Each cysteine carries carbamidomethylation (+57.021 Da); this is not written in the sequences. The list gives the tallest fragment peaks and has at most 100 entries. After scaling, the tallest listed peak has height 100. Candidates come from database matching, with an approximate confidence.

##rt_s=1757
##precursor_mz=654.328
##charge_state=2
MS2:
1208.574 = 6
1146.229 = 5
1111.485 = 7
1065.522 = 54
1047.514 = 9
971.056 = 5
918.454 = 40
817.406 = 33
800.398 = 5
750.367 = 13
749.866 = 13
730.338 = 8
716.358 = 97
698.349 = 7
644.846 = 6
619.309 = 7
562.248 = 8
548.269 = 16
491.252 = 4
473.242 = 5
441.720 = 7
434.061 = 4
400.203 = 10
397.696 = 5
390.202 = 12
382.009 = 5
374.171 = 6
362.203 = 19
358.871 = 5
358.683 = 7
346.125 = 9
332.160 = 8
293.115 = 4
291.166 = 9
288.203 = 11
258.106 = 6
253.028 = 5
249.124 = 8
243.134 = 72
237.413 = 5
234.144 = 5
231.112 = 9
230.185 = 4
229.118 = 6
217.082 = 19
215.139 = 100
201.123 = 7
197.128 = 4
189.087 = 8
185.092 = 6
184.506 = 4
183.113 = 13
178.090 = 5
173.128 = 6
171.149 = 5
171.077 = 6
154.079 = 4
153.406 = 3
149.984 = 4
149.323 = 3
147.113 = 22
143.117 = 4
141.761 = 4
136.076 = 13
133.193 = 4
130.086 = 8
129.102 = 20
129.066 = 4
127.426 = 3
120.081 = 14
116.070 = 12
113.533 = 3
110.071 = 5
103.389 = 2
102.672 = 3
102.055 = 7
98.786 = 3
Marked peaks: 147.113 -> y1 | 234.144 -> y2 | 291.166 -> y3 | 362.203 -> y4 | 548.269 -> y6 | 619.309 -> y7 | 716.358 -> y8 | 358.683 -> y8 2+ | 918.454 -> y10 | 1065.522 -> y11 | 1208.574 -> y12 | 243.134 -> b2 | 390.202 -> b3 | 491.252 -> b4 | 817.406 -> b8 | 129.102 -> y1-H2O | 130.086 -> y1-NH3 | 698.349 -> y8-H2O | 400.203 -> y9-H2O 2+ | 1047.514 -> y11-H2O | 473.242 -> b4-H2O | 215.139 -> a2 | 129.066 -> int AG | 231.112 -> int FT-H2O | 249.124 -> int FT | 258.106 -> int AGE | 102.055 -> imm(E) | 120.081 -> imm(F)
Proposed sequence: VE(+14.02)FTTPAGEAGSK
Confidence: highly likely
Mods: methylation on E2
Formula: C57H90N14O21
Theoretical neutral mass: 1306.6405 Da
Explained intensity: 67%
Backbone bonds with an ion: 12 of 12
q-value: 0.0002

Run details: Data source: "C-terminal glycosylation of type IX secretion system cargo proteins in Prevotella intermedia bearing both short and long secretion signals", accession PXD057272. Derived from Prevotella intermedia ATCC 25611 = DSM 20706. Sample conditions: strain: ATCC 25611; medium: brain-heart infusion and tryptic soy broth with hemin, vitamin K and cysteine; time: 24 h growth. Protein digestion was performed with trypsin. Tandem mass spectra were obtained on Orbitrap Fusion Lumos.